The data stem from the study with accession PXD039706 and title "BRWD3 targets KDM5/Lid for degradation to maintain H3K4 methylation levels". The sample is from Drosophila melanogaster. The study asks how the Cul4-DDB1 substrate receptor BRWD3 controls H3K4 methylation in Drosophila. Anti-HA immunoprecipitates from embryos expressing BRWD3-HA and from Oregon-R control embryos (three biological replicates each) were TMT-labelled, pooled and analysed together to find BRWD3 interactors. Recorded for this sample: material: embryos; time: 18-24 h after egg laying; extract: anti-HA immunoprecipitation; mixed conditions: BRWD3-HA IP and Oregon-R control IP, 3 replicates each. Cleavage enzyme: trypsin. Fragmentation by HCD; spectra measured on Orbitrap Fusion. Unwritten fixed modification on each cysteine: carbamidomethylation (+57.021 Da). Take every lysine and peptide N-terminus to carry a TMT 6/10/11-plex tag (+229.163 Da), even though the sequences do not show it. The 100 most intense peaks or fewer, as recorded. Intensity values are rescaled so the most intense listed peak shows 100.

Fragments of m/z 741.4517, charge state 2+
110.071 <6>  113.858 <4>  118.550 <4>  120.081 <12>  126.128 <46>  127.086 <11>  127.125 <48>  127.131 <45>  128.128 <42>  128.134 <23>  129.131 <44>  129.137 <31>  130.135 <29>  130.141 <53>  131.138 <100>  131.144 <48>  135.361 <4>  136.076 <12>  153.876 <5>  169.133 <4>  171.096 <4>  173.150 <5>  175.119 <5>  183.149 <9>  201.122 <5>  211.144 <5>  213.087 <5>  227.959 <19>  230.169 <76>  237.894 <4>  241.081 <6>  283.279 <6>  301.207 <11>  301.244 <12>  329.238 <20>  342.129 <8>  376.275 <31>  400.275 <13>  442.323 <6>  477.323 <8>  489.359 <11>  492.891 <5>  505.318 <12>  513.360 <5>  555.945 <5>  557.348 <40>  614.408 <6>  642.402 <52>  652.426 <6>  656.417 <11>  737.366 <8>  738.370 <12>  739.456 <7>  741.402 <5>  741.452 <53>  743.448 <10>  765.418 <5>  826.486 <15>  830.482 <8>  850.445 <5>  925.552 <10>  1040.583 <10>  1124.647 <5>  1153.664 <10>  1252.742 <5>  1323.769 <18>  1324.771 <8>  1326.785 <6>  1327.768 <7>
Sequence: VIDVSSYLK - high, 99%
PTMs: only the fixed ones | Chemical formula: C63[13C]8H118N12[15N]2O19 | Monoisotopic mass: 1480.8907 Da | Precursor mass error: -1.2 ppm | Intensity explained: 72% | Cleavages seen: 8 of 8 | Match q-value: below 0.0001 | Organism: Drosophila melanogaster
Annotation:
376.28  y1 +K
489.36  y2 +L
652.43  y3 +Y
739.46  y4 +S
826.49  y5 +S
925.55  y6 +V
1040.58  y7 +D
1153.66  y8 +I
329.24  b1 +V
442.32  b2 +I
557.35  b3 +D
656.42  b4 +V
743.45  b5 +S
830.48  b6 +S
301.24  a1
741.45  precursor²⁺
136.08  imm Y
230.17  whole tag
126.13  reporter ion
127.13  reporter ion
127.13  reporter ion
128.13  reporter ion
128.13  reporter ion
129.13  reporter ion
129.14  reporter ion
130.14  reporter ion
130.14  reporter ion
131.14  reporter ion
131.14  reporter ion